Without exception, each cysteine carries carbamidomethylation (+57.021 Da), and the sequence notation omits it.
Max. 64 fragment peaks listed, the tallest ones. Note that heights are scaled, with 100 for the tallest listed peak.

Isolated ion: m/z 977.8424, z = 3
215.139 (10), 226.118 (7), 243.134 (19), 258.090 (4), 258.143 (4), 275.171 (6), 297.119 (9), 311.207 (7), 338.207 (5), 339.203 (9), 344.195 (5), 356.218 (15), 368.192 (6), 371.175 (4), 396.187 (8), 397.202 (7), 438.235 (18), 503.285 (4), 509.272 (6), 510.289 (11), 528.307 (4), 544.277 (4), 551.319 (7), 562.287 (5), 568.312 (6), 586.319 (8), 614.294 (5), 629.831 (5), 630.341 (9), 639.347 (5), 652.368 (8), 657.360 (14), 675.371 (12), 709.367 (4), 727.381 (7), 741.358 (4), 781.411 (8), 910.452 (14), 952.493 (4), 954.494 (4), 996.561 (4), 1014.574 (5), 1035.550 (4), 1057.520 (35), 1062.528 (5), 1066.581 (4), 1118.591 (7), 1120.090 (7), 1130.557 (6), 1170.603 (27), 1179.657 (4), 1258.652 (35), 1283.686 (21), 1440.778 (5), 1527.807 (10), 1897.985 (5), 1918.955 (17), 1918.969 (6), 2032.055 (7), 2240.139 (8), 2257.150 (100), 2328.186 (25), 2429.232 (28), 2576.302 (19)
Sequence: none found
Measured neutral mass: 2930.505 Da

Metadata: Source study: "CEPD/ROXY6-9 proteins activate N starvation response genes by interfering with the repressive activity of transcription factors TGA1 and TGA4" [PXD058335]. The material is from Arabidopsis thaliana. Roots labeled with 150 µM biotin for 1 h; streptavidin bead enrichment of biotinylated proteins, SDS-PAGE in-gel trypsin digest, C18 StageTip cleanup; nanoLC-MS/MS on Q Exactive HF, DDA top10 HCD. Sample conditions: strain: Col-0; material: root; treatment: biotin 150 µM, 1 h; extract: streptavidin pull-down of biotinylated proteins. Cleaved with trypsin. Instrument for these spectra: Q Exactive HF. The software merged each recognised isotope cluster into one peak at charge 1.